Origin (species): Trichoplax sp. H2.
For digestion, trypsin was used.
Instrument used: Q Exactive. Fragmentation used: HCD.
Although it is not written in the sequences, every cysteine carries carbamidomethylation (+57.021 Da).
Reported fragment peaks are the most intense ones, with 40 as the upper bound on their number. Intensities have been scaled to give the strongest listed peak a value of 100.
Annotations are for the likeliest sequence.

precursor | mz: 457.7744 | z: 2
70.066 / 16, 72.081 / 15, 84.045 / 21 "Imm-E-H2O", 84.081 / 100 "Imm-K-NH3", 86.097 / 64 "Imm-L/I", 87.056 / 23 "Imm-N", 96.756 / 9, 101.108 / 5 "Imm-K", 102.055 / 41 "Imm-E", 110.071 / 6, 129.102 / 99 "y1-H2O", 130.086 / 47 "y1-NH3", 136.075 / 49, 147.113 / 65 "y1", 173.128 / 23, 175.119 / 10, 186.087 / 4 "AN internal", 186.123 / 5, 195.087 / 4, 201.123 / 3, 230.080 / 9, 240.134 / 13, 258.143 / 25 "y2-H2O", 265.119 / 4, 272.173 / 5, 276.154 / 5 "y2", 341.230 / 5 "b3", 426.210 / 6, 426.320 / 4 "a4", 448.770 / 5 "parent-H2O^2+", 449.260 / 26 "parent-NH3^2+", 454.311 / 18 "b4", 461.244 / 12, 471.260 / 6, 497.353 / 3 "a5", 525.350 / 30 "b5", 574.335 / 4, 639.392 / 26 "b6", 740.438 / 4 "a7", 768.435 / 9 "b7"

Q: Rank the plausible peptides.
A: RLALANEK, probability 99%

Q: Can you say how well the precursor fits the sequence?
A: Theory gives m/z 457.7745; the error is then -0.3 ppm.

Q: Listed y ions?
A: y1 and y2.

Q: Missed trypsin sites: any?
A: Uncut after R1; total 1.

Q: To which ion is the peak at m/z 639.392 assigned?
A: m/z 639.392 = b6; the first 6 residues (RLALAN), charge 1+.